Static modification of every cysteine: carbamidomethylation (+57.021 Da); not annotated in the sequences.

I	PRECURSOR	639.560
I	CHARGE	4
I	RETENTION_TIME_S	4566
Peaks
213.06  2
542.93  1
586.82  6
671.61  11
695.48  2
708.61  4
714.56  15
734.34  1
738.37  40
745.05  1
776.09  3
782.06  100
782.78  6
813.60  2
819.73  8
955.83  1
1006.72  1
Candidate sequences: {"VLMAEGDTIHVGQEIYHIDDGSR": "probable"}
Modifications: none
Monoisotopic mass: 2554.2122 Da
Intensity explained: 85%
Backbone bonds with an ion: 5 of 22
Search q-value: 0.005
Protein: Dihydrolipoyl dehydrogenase (pdhD, Q600F1)
Measured neutral mass: 2554.211 Da
Residues the ladder does not order: G6-R23
Explained peaks: y18+++ = 671.61, y19+++ = 714.56, y20+++ = 738.37, y21+++ = 782.06, y22+++ = 819.73

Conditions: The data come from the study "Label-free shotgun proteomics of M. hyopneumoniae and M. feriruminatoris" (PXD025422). The study's record names Mesomycoplasma hyopneumoniae 232 and Mycoplasma feriruminatoris. The protein sample was treated with trypsin for digestion. Recorded with CID fragmentation (instrument: LTQ Orbitrap Velos). Fragments were measured at unit resolution, so match them within 0.5 m/z.